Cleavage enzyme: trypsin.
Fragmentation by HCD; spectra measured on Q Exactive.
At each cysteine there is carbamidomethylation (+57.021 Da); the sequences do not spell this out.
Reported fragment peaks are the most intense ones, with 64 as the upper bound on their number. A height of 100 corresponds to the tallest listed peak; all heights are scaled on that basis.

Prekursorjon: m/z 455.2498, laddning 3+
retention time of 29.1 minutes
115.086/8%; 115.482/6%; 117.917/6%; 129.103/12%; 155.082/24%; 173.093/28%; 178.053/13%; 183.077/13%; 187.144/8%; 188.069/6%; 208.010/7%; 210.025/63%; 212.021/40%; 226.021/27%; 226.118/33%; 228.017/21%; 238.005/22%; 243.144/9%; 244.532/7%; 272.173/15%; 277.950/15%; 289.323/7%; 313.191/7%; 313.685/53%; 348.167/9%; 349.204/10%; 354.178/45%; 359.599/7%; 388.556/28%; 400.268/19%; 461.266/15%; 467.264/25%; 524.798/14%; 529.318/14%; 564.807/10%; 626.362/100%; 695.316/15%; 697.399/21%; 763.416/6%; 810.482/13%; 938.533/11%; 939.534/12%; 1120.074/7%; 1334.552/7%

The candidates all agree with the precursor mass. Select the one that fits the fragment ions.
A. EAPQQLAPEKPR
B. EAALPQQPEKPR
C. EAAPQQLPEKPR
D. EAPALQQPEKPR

Option A.

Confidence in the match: confident, 99%
What each peak is: y2 at 272.173 | y3 at 400.268 | y5 at 626.362 | y5²⁺ at 313.685 | y6 at 697.399 | y6²⁺ at 349.204 | y7 at 810.482 | y8 at 938.533 | y10³⁺ at 388.556 | y8-NH3²⁺ at 461.266 | y9-H2O²⁺ at 524.798 | b2-H2O at 183.077 | a2 at 173.093 | internal-PQQ at 354.178 | internal-PQQL at 467.264 | y8+i at 939.534